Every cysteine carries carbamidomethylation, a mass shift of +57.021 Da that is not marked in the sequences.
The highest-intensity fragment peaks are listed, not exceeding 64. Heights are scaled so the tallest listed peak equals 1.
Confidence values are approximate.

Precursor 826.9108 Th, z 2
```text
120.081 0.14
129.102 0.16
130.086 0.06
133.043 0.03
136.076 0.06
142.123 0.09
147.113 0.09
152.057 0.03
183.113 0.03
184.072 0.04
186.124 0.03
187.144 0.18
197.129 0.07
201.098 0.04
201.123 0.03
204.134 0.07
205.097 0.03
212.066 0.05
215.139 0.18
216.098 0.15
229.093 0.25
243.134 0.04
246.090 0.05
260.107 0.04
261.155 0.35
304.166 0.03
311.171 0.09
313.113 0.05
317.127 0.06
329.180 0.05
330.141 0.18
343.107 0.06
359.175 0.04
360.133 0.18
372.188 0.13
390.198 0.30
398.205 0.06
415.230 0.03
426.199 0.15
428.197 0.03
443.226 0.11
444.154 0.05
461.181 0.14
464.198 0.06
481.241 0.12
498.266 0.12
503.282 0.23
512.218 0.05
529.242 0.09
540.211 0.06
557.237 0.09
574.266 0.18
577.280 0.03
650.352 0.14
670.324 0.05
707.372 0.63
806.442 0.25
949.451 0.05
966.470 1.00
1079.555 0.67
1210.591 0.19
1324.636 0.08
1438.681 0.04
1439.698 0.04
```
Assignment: ITNNMICVGFLEGGK
Certainty: very strong, 99%
Modifications: only the fixed ones
Molecular formula: C71H117N19O22S2
Calculated mass: 1651.8062 Da
Cleavages seen: 13 of 14
Measured neutral mass: 1651.807 Da
Order taken from the database: I1-T2
What each peak is: 120.081 is imm. F; 129.102 is y1-H2O; 130.086 is y1-NH3; 133.043 is imm. C(cam); 147.113 is y1; 186.124 is y2-H2O; 187.144 is a2; 197.129 is b2-H2O; 201.098 is int(NN-CO); 204.134 is y2; 205.097 is int(GF); 215.139 is b2; 216.098 is int(TN); 229.093 is int(NN); 243.134 is int(LE); 246.090 is int(NM); 260.107 is int(CV); 261.155 is y3; 304.166 is int(VGF); 311.171 is b3-H2O; 317.127 is int(CVG); 329.180 is b3; 330.141 is int(TNN); 359.175 is int(NMI); 360.133 is int(NNM); 372.188 is y4-H2O; 390.198 is y4; 415.230 is a4; 426.199 is b4-NH3; 443.226 is b4; 461.181 is int(TNNM); 464.198 is int(CVGF); 503.282 is y5; 557.237 is b5-NH3; 574.266 is b5; 650.352 is y6; 670.324 is b6-NH3; 707.372 is y7; 806.442 is y8; 949.451 is y9-NH3; 966.470 is y9; 1079.555 is y10; 1210.591 is y11; 1324.636 is y12; 1438.681 is y13

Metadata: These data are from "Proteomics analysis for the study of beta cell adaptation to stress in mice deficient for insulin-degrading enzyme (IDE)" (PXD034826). Origin (species): Mus musculus. Sample conditions: strain: NOD; material: pancreatic islets. Proteins were proteolysed with trypsin. The measurements were made on timsTOF. Multiply charged fragments may be listed at their singly charged m/z, since the data were charge-deconvoluted.